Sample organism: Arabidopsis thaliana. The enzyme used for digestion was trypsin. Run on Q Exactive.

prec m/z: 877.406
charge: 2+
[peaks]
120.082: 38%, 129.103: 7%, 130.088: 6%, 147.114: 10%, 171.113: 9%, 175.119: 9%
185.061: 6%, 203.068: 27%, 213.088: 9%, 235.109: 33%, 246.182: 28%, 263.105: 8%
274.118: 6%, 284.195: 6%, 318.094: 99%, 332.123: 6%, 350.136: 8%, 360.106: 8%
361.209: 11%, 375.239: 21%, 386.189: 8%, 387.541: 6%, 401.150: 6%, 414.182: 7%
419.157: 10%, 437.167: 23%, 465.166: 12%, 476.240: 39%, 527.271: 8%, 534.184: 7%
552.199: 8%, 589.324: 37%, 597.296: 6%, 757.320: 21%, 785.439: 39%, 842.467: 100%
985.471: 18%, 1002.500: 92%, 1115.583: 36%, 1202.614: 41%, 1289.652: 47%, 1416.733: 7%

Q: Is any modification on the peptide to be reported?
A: Yes, it is modified: carbamidomethylation on C8.

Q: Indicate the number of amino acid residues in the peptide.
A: Residue count: 16.

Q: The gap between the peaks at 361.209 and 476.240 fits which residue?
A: Observed difference: 115.031. Matching residue: aspartate (D). Residue mass: 115.027.

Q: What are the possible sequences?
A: SDDFSSLC(cam)GPVIDDVK (99%)

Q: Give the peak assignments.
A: 120.082 imm. F, 129.103 y1-H2O, 130.088 y1-NH3, 147.114 y1, 203.068 b2, 235.109 internal-FS, 246.182 y2, 263.105 internal-DF, 318.094 b3, 350.136 internal-DFS, 361.209 y3, 414.182 internal-C(cam)GPV, 437.167 a4, 465.166 b4, 476.240 y4, 534.184 b5-H2O, 552.199 b5, 589.324 y5, 785.439 y7, 842.467 y8, 985.471 y9-NH3, 1002.500 y9, 1115.583 y10, 1202.614 y11, 1289.652 y12